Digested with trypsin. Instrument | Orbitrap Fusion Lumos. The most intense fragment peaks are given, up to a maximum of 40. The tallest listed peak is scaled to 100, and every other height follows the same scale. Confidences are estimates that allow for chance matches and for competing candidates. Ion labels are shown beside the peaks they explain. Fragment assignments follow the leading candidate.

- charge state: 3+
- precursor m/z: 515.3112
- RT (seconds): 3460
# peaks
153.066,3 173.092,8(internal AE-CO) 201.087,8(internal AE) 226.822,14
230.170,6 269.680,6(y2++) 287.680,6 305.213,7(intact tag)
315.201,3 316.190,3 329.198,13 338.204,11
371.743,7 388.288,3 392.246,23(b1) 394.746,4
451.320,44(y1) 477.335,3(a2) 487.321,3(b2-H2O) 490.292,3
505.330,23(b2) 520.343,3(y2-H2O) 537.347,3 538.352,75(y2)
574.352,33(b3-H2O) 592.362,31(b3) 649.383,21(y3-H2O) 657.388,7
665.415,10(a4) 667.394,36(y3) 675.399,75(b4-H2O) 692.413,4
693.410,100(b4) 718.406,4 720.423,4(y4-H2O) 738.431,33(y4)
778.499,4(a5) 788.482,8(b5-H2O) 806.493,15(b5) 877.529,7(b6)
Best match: [TMTpro]-SISTIAESK[TMTpro]
Certainty: 99%
Modifications: a TMTpro tag on the N-terminus and a TMTpro tag on K9 | Chemical formula: C55[13C]14H120N12[15N]4O22 | Calculated monoisotopic mass: 1542.9114 Da | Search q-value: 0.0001 | Observed mass: 1542.912 Da